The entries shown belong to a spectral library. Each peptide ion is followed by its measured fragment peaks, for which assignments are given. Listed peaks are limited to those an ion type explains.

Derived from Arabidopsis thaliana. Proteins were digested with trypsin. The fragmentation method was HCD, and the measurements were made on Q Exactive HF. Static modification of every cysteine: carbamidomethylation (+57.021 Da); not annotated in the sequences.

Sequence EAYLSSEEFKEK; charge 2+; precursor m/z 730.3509
129.102 12 [y1-H2O]
130.086 5 [y1-NH3]
136.076 83 [Y immonium]
147.112 10 [y1]
173.092 20 [a2]
183.077 10 [b2-H2O]
201.087 44 [b2]
235.108 3 [int. AY]
249.161 18 [int. YL-CO]
258.144 7 [y2-H2O]
276.157 8 [y2]
277.153 10 [int. YL]
346.139 20 [b3-H2O]
364.150 56 [b3]
404.249 9 [y3]
449.242 3 [a4]
459.222 3 [b4-H2O]
477.232 3 [b4]
492.237 5 [y8^2+]
546.251 6 [b5-H2O]
548.778 7 [y9^2+]
551.317 12 [y4]
630.314 22 [y10^2+]
665.836 3 [y11^2+]
680.367 10 [y5]
721.347 33 [precursor-H2O^2+]
809.399 8 [y6]
896.439 31 [y7]
965.456 6 [y8-H2O]
983.469 100 [y8]
1078.547 3 [y9-H2O]
1096.553 40 [y9]
1259.614 15 [y10]
Match confidence: almost certain, 99%

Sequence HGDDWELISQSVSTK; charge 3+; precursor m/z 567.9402
102.055 25 [E immonium]
110.072 25 [H immonium]
129.102 31 [y1-H2O]
130.086 6 [y1-NH3]
147.113 24 [y1]
159.091 6 [W immonium]
335.193 31 [y3]
425.142 18 [b4]
434.261 6 [y4]
521.293 26 [y5]
611.217 30 [b5]
632.322 19 [y6-NH3]
736.386 98 [y7]
740.264 100 [b6]
825.352 12 [a7]
849.465 37 [y8]
853.348 66 [b7]
962.547 7 [y9]
Match confidence: almost certain, 99%

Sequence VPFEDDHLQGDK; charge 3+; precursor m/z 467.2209
110.072 40 [H immonium]
120.081 65 [F immonium]
129.102 40 [y1-H2O]
130.086 39 [y1-NH3]
147.113 50 [y1]
169.133 42 [a2]
186.089 4 [int. QG]
197.129 29 [b2]
217.133 100 [int. PF-CO]
245.128 56 [int. PF]
249.124 32 [int. FE-CO]
277.119 25 [int. FE]
319.161 40 [y3]
349.187 6 [y6^2+]
374.174 15 [int. PFE]
392.145 8 [int. FED]
406.699 29 [y7^2+]
429.212 7 [y4-H2O]
430.188 30 [y4-NH3]
434.198 73 [y11^3+]
447.220 38 [y4]
464.214 7 [y8^2+]
489.199 17 [int. PFED]
507.174 5 [int. FEDD]
519.728 19 [y9-H2O^2+]
528.735 24 [y9^2+]
560.304 42 [y5]
593.263 6 [y10-H2O^2+]
602.268 66 [y10^2+]
604.226 19 [int. PFEDD]
650.792 45 [y11^2+]
697.359 20 [y6]
812.388 16 [y7]
822.341 19 [b7-H2O]
927.419 38 [y8]
1056.467 28 [y9]
1203.523 10 [y10]
Match confidence: almost certain, 99%

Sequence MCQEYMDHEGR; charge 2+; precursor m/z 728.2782
101.072 12 [Q immonium]
104.053 60 [M immonium]
136.076 48 [Y immonium]
232.139 47 [y2]
258.107 18 [int. QE]
264.084 27 [a2]
289.097 41 [int. CQ]
292.079 100 [b2]
361.182 20 [y3]
418.139 22 [int. CQE]
420.136 27 [b3]
498.242 97 [y4]
573.737 15 [y9-H2O^2+]
613.268 55 [y5]
662.754 56 [y10^2+]
744.314 79 [y6]
907.373 87 [y7]
1036.426 83 [y8]
1147.450 21 [y9-NH3]
1164.477 48 [y9]
Match confidence: almost certain, 99%

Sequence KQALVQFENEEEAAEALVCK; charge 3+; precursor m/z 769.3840
102.056 17 [E immonium]
120.081 100 [b2-H2O^2+]
129.103 71 [y1-H2O]
130.087 14 [y1-NH3]
147.113 19 [y1]
307.144 67 [y2]
406.213 16 [y3]
441.285 15 [b4]
519.299 16 [y4]
540.352 40 [b5]
590.326 37 [y5]
668.402 13 [b6]
701.356 13 [y6-H2O]
719.379 53 [y6]
790.416 42 [y7]
861.449 18 [y8]
944.515 14 [b8]
990.497 35 [y9]
1119.528 11 [y10]
Match confidence: almost certain, 99%